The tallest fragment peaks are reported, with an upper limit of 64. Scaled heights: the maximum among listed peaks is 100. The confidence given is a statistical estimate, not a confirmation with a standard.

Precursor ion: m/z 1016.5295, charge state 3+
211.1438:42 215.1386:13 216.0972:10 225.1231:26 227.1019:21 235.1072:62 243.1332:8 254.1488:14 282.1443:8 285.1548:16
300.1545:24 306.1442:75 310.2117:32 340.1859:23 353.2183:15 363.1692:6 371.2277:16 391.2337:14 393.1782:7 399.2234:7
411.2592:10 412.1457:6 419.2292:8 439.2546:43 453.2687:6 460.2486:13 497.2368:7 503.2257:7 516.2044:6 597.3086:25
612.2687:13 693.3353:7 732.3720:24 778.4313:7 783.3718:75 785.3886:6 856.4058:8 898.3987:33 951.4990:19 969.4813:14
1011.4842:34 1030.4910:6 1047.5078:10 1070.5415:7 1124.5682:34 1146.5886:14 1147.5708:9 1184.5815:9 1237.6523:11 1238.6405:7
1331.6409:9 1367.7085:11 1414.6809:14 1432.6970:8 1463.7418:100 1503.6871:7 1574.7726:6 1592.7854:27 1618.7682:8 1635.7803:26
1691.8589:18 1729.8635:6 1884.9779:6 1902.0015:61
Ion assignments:
460.2486 y4
597.3086 y5
783.3718 y7
898.3987 y8
1011.4842 y9
1124.5682 y10
1237.6523 y11
1463.7418 y13
732.3720 y13 2+
1592.7854 y14
1691.8589 y15
1902.0015 y17
951.4990 y17 2+
235.1072 b2
306.1442 b3
419.2292 b4
1047.5078 b10
497.2368 y9-H2O 2+
1574.7726 y14-H2O
1884.9779 y17-NH3
1030.4910 b10-NH3
391.2337 a4
211.1438 int. PI
215.1386 int. EI-CO
216.0972 int. SQ
225.1231 int. EI-H2O
227.1019 int. EP
243.1332 int. EI
285.1548 int. NGL
310.2117 int. LVP
340.1859 int. PEI
399.2234 int. LLDG
439.2546 int. PIVE
453.2687 int. PEIL
Suggested sequence: YAAISQENGLVPIVEPEILLDGEHGIDR (prob. 99%)
Modified residues: none
Precursor error: +1.8 ppm
Backbone bonds with an ion: 15 of 27
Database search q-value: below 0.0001
Source protein: Fructose-bisphosphate aldolase (LOC100798677, I1JSJ3)
Residues: 208-235
Residues whose order the peaks leave open: Y1-A2, S5-L10, P12-I13, P16-E17, G22-E23, G25-R28

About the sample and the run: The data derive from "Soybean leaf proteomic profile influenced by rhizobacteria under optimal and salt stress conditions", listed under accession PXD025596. The sample analysed here came from Glycine max. Sample details: material: leaf; setting: growth chamber, vermiculite; time: 28 days after planting. The digestion used trypsin. The peptides were measured on Q Exactive HF.